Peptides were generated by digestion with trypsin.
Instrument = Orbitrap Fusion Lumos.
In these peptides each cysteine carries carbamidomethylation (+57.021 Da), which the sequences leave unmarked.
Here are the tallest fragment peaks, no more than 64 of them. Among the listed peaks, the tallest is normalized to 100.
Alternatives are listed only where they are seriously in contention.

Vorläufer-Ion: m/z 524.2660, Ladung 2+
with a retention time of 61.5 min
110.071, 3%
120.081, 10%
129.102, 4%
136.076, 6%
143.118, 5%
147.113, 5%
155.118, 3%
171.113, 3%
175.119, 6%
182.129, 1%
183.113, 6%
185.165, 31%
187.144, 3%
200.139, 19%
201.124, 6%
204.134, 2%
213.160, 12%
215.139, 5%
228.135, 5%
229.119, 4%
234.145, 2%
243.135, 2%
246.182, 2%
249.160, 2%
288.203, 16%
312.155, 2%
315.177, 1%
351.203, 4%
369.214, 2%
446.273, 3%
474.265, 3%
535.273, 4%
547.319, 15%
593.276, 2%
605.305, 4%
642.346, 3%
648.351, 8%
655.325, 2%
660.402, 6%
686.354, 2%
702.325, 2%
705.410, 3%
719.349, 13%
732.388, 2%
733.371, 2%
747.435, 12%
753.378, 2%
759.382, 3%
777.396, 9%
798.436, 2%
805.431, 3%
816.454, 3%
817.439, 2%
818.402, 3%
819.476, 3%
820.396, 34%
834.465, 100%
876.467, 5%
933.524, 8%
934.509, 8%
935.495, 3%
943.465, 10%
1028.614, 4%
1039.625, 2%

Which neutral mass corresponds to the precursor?
Taking the proton mass 1.00728 off the m/z and then multiplying by 2 gives 1046.517 Da.

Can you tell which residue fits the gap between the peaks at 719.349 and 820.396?
A residue mass of 101.048, that of threonine (T), matches the observed gap of 101.047.

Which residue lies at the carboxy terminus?
R, arginine.

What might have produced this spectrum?
NLTNMADLR
ID confidence: 99%

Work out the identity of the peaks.
175.119 = y1; 288.203 = y2; 474.265 = y4; 605.305 = y5; 719.349 = y6; 820.396 = y7; 228.135 = b2; 702.325 = y6-NH3; 312.155 = b3-NH3; 200.139 = a2
Likely co-fragmented peptide: GLVEISSDVK/2 at m/z 523.79, with 147.113 = y1; 171.113 = b2; 246.182 = y2; 535.273 = y5; 648.351 = y6; 777.396 = y7; 876.467 = y8